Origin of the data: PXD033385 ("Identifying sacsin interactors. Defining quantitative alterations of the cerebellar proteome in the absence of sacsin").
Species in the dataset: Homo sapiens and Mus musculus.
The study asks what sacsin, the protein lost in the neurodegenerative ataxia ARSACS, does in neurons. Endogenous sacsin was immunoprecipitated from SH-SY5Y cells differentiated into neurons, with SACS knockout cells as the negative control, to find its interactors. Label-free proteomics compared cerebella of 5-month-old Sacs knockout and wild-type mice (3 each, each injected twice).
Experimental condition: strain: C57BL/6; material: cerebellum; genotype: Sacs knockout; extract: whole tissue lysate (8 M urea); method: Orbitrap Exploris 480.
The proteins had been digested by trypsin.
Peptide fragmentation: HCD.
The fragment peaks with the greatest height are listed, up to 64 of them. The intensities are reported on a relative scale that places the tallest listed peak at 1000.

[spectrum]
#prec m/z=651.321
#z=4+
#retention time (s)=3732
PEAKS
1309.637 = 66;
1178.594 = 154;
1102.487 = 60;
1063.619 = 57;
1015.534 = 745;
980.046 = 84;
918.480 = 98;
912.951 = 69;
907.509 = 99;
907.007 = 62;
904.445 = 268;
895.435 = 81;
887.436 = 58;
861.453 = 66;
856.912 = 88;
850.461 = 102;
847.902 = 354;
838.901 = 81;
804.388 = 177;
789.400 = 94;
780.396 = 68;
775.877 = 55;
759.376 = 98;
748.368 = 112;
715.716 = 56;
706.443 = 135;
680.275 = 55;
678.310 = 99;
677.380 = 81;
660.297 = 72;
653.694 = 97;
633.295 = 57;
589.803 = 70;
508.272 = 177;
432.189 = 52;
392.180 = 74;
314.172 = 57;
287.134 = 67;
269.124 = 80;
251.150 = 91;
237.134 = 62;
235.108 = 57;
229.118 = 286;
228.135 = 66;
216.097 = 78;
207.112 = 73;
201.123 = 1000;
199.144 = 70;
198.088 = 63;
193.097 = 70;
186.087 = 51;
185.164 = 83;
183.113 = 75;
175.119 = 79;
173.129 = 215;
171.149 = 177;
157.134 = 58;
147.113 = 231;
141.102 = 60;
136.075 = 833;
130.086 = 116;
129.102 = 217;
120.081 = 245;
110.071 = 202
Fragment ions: y1-H2O = 129.102; y1-NH3 = 130.086; immonium Y = 136.075; y1 = 147.113; AN internal = 186.087; NT-H2O internal = 198.088; a2 = 201.123; YA-CO internal = 207.112; NT internal = 216.097; b2 = 229.118; YA internal = 235.108; ANT-H2O internal = 269.124; ANT internal = 287.134; b3 = 392.180; y9^2 = 508.272; y10^2 = 589.803; b6-H2O = 660.297; b6 = 678.310; y6 = 748.368; b7-H2O = 759.376; y14-H2O^2 = 775.877; y15-H2O^2 = 804.388; y16-H2O^2 = 847.902; y16^2 = 856.912; y7 = 861.453; y17-H2O^2 = 904.445; y8 = 918.480; y9 = 1015.534; y10 = 1178.594; y11 = 1309.637
Proposed peptide: DLYANTVLSGGTTMYPGIADRMQK
Est. probability: 45%
Lower-ranked matches: DLYANTVLSGGTTMYPGLADRMQK [45%]
Observed mass: 2601.255 Da